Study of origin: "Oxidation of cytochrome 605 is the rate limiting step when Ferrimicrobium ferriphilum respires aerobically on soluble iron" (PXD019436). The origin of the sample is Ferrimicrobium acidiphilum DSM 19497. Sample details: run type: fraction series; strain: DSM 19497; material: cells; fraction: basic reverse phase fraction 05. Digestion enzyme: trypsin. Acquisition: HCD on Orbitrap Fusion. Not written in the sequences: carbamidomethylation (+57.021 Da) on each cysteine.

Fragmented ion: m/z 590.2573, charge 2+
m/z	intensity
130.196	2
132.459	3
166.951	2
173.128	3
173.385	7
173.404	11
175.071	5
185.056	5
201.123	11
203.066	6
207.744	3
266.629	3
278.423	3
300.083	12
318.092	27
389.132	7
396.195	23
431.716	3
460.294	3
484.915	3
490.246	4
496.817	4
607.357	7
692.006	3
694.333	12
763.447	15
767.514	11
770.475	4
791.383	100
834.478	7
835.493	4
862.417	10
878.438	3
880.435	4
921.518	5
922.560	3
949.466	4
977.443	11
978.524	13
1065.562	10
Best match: DSDAPGFWER
Est. probability: 0.99
Close rivals: none
PTMs: none; Calculated mass: 1178.4993 Da; Matched intensity: 60%; Species: Ferrimicrobium acidiphilum; Neutral mass: 1178.500 Da
Marked peaks:
m/z 175.07: a2
m/z 185.06: b2-H2O
m/z 203.07: b2
m/z 300.08: b3-H2O
m/z 318.09: b3
m/z 389.13: b4
m/z 396.20: y6++
m/z 431.72: y7++
m/z 490.25: y3
m/z 694.33: y5
m/z 791.38: y6
m/z 862.42: y7
m/z 977.44: y8